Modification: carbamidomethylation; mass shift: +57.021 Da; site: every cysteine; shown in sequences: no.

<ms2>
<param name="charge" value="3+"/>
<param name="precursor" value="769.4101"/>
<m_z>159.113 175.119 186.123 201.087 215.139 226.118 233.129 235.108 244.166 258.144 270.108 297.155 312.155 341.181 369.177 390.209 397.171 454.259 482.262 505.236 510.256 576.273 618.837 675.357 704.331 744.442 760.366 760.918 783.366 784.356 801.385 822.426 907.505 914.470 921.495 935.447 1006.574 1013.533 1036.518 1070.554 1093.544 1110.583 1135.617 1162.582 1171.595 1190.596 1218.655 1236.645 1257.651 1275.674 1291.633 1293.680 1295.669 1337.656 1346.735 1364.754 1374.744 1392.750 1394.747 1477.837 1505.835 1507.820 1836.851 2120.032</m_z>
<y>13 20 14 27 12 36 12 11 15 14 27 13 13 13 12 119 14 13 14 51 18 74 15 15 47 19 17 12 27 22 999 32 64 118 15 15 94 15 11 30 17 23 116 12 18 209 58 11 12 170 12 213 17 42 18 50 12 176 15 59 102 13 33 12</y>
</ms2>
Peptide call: LTYRPIYVETGVIPQAN(deam)GSAR (99%)
Modifications: deamidation on N17; Calculated monoisotopic mass: 2305.2066 Da; Explained intensity: 78%; Cleavages seen: 14 of 20; Order not fixed by the main ion series: L1-T2, Y3-I6, G18-A20
Annotated peaks: y(1) 175.119 | b(2) 215.139 | internal PQ 226.118 | internal TGV 258.144 | internal PQA 297.155 | y(4) 390.209 | b(7) 2+ 454.259 | y(5) 505.236 | y(6) 576.273 | b(10) 2+ 618.837 | y(7) 704.331 | b(6) 744.442 | y(8)-H2O 783.366 | y(8)-NH3 784.356 | y(8) 801.385 | b(7) 907.505 | y(9) 914.470 | b(8) 1006.574 | y(10) 1013.533 | y(11) 1070.554 | b(9) 1135.617 | y(12) 1171.595 | b(10)-H2O 1218.655 | b(11)-H2O 1275.674 | b(11) 1293.680 | a(12) 1364.754 | b(12)-H2O 1374.744 | b(12) 1392.750 | a(13) 1477.837 | b(13) 1505.835

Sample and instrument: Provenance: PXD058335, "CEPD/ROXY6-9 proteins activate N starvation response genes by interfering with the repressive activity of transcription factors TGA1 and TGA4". Material from Arabidopsis thaliana was analysed. Sample conditions: strain: Col-0; material: root; treatment: biotin 150 µM, 1 h; extract: streptavidin pull-down of biotinylated proteins. For digestion, trypsin was used. The peptides were measured on Q Exactive HF. Multiply charged fragments may be listed at their singly charged m/z, since the data were charge-deconvoluted.